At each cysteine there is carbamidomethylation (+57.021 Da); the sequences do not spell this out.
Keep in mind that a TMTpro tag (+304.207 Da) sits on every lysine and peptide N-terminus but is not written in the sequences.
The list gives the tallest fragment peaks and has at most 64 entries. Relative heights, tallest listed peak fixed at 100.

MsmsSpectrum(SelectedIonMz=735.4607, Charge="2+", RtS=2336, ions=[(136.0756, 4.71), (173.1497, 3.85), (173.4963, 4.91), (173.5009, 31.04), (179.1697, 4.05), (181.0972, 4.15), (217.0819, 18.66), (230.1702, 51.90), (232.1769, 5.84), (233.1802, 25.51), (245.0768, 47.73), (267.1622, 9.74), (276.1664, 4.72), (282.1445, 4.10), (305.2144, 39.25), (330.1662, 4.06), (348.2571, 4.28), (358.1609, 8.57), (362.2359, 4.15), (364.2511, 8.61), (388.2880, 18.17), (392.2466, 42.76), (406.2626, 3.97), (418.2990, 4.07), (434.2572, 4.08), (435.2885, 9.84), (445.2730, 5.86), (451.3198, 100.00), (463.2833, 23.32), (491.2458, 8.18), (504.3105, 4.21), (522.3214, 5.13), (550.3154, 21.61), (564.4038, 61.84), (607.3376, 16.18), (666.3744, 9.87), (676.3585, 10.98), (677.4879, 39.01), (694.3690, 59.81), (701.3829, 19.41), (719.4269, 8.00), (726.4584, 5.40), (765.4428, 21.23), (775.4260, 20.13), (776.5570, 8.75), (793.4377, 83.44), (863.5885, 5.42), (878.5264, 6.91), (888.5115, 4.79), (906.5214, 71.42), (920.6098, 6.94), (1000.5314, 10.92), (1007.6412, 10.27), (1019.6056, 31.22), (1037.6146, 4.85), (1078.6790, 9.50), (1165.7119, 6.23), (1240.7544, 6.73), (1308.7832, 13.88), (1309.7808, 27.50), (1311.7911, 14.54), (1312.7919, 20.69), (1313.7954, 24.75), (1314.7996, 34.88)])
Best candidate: SASGSVILK
Match confidence: 99%
PTMs: only the fixed ones | Chemical formula: C53[13C]14H118N12[15N]4O19 | Matched intensity: 61% | Bond coverage: 8 of 8 | Neutral mass: 1468.907 Da | Residues whose order the peaks leave open: none
Assigned peaks: 305.2144 cleaved tag | 364.2511 a(1)+ | 392.2466 b(1)+ | 435.2885 a(2)+ | 445.2730 b(2)-H2O+ | 451.3198 y(1)+ | 463.2833 b(2)+ | 522.3214 a(3)+ | 550.3154 b(3)+ | 564.4038 y(2)+ | 607.3376 b(4)+ | 666.3744 a(5)+ | 676.3585 b(5)-H2O+ | 677.4879 y(3)+ | 694.3690 b(5)+ | 726.4584 parent-H2O++ | 765.4428 a(6)+ | 775.4260 b(6)-H2O+ | 776.5570 y(4)+ | 793.4377 b(6)+ | 863.5885 y(5)+ | 878.5264 a(7)+ | 888.5115 b(7)-H2O+ | 906.5214 b(7)+ | 920.6098 y(6)+ | 1007.6412 y(7)+ | 1019.6056 b(8)+ | 1078.6790 y(8)+

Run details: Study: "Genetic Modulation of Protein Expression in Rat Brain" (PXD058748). Sample: Rattus norvegicus. The digesting enzyme was trypsin. Run on Orbitrap Fusion, fragmented with HCD.